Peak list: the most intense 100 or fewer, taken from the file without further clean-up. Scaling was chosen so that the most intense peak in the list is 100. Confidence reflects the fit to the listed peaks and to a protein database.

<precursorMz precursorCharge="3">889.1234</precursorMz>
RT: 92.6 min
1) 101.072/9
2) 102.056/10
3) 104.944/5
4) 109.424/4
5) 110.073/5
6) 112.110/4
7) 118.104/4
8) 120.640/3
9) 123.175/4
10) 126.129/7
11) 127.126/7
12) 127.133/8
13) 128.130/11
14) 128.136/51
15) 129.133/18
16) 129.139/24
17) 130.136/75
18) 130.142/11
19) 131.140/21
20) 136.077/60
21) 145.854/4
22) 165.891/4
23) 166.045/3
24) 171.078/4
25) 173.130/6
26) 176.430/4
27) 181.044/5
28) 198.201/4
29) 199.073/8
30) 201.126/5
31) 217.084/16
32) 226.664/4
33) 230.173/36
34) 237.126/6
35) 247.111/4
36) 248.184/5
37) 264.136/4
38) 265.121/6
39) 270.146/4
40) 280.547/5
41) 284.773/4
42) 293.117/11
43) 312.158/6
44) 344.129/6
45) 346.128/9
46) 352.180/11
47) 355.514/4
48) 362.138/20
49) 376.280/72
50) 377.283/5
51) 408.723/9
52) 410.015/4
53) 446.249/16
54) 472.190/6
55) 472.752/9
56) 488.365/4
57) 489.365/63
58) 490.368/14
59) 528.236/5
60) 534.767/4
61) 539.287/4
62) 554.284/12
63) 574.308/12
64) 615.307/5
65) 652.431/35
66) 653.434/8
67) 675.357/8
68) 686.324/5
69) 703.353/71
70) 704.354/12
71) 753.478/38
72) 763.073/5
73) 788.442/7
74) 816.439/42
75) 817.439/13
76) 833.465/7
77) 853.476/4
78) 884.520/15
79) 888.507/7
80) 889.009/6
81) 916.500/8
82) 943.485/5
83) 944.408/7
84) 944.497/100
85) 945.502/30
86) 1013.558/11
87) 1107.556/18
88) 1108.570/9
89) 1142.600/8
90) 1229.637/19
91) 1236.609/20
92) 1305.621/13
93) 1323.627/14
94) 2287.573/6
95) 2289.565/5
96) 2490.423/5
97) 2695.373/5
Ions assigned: 101.072 (imm. Q); 102.056 (imm. E); 126.129 (tag reporter); 127.126 (tag reporter); 127.133 (tag reporter); 128.130 (tag reporter); 128.136 (tag reporter); 129.133 (tag reporter); 129.139 (tag reporter); 130.136 (tag reporter); 130.142 (tag reporter); 131.140 (tag reporter); 136.077 (imm. Y); 173.130 (internal SL-CO); 199.073 (internal ES-H2O); 201.126 (internal SL); 217.084 (internal ES); 230.173 (tag ion); 237.126 (internal TY-CO); 247.111 (internal TY-H2O); 265.121 (internal TY); 293.117 (internal YE); 346.128 (internal SEE); 376.280 (y1); 377.283 (y1 M+1); 446.249 (b2); 489.365 (y2); 490.368 (y2 M+1); 574.308 (b3); 652.431 (y3); 653.434 (y3 M+1); 675.357 (a4); 686.324 (b4-NH3); 703.353 (b4); 704.354 (b4 M+1); 753.478 (y4); 788.442 (a5); 816.439 (b5); 817.439 (b5 M+1); 884.520 (y5); 916.500 (a6); 944.497 (b6); 945.502 (b6 M+1); 1013.558 (y6); 1107.556 (b7); 1142.600 (y7); 1229.637 (y8); 1236.609 (b8); 1305.621 (b9-H2O); 1323.627 (b9)
Best match: [TMT6plex]-TDQELQYESLSEEMTYLK[TMT6plex]
Conf.: confident
Modified residues: a TMT 6/10/11-plex tag on the N-terminus and a TMT 6/10/11-plex tag on K18
Elemental formula: C111[13C]8H187N23[15N]2O41S
Monoisotopic mass: 2664.3246 Da
Backbone bonds with an ion: 16 of 17
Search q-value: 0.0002
From protein: Keratin, type I cytoskeletal 28 (Krt28, A6BLY7)
Protein positions: 206-223
Neutral mass: 2664.348 Da
Stretches of unproven order: T1-D2

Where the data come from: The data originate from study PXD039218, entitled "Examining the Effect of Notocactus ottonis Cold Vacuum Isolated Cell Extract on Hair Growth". The sample: organism: Mus musculus; material: skin; treatment: vehicle (propylene glycol, ethanol, water); time: 1 week; fraction: 4. Proteins were digested with trypsin. Which instrument and fragmentation? Q Exactive and HCD.